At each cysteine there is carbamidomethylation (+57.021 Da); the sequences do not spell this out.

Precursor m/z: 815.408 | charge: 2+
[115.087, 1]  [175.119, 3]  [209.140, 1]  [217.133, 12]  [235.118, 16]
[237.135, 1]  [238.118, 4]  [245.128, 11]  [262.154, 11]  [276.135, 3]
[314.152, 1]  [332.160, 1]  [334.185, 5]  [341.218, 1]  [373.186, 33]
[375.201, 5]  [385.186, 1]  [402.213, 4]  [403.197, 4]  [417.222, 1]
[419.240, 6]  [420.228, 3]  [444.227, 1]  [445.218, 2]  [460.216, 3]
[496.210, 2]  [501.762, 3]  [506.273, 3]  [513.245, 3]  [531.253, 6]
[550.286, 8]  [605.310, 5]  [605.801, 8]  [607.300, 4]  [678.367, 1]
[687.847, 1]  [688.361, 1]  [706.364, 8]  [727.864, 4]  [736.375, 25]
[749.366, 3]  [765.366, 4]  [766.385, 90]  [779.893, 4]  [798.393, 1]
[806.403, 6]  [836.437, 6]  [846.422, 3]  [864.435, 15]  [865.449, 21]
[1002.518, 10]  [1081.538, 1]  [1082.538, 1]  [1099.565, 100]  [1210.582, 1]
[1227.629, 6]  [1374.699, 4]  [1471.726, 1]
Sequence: ASPFQPHVPYSPFR (99%)
Modified residues: none
Formula: C78H108N20O19
Calculated mass: 1628.8100 Da
Intensity explained: 94%
Bond coverage: 11 of 13
Protein match: Protein LSM14 homolog B (LSM14B, Q9BX40)
Protein's organism: Homo sapiens
Order taken from the database: P9-Y10, P12-F13
What each peak is: y1 175.119, y3 419.240, y4 506.273, y6 766.385, y7 865.449, y8 1002.518, y8²⁺ 501.762, y9 1099.565, y9²⁺ 550.286, y10 1227.629, y11 1374.699, y11²⁺ 687.847, y12 1471.726, y12²⁺ 736.375, y13²⁺ 779.893, b4 403.197, b5 531.253, b7 765.366, b8 864.435, y3-NH3 402.213, y6-NH3 749.366, y9-NH3 1082.538, y10-NH3 1210.582, y10-H2O²⁺ 605.310, y10-NH3²⁺ 605.801, y12-NH3²⁺ 727.864, b3-H2O 238.118, b4-H2O 385.186, b5-H2O 513.245, b8-H2O 846.422, a4 375.201, a8 836.437, p-H2O²⁺ 806.403, int. HV-CO 209.140, int. PF-CO 217.133, int. PH 235.118, int. HV 237.135, int. PF 245.128, int. FQ 276.135, int. SPF-H2O 314.152, int. SPF 332.160, int. PHV 334.185, int. PFQ 373.186, int. SPFQ 460.216, int. PFQPH 607.300, int. PFQPHV 706.364

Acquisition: Sample origin: Homo sapiens. Tandem mass spectra were obtained by HCD.